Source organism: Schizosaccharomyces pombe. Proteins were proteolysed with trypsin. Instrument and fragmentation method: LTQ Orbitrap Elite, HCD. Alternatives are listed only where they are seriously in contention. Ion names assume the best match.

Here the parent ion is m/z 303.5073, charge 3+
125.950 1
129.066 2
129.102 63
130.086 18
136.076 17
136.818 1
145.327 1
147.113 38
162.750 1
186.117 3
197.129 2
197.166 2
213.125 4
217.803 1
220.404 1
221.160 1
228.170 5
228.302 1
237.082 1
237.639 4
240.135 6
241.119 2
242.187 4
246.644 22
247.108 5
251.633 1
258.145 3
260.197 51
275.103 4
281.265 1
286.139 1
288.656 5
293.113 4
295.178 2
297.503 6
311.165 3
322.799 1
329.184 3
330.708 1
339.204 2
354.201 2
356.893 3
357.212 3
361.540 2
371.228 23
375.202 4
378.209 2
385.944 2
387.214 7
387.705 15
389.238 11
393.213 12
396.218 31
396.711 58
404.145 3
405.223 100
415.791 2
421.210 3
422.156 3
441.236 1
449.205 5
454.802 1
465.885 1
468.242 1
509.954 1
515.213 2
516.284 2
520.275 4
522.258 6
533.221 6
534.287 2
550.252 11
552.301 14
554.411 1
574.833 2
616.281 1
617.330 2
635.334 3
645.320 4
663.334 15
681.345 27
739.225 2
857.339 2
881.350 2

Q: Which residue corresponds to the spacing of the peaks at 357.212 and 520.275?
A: Peak-to-peak difference 163.063; matches tyrosine (Y), residue mass 163.063.

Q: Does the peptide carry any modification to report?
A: Modifications to report: none.

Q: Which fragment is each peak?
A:
* 147.113 = y(1)
* 260.197 = y(2)
* 389.238 = y(3)
* 552.301 = y(4)
* 681.345 = y(5)
* 405.223 = y(6)^2
* 228.170 = b(2)
* 357.212 = b(3)
* 520.275 = b(4)
* 129.102 = y(1)-18
* 130.086 = y(1)-17
* 242.187 = y(2)-18
* 371.228 = y(3)-18
* 186.117 = y(3)-18^2
* 534.287 = y(4)-18
* 663.334 = y(5)-18
* 396.218 = y(6)-18^2
* 396.711 = y(6)-17^2
* 339.204 = b(3)-18
* 251.633 = b(4)-18^2
* 297.503 = prec-18^3
* 240.135 = int. KE-18
* 258.145 = int. KE
* 275.103 = int. EY-18
* 293.113 = int. EY
* 404.145 = int. EYE-18
* 421.210 = int. KEY
* 422.156 = int. EYE
* 550.252 = int. KEYE
* 136.076 = immonium Y

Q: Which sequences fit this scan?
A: VKEYELK
Match probability: 99%

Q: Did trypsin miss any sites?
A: Missed cleavages: 1; C-terminal to K2.

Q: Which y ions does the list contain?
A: y1, y2, y3, y4, y5 and y6.

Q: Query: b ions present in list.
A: b2, b3 and b4.

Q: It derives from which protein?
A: Large ribosomal subunit protein uL5A (rpl1101, P0CT77), residues 86 to 92.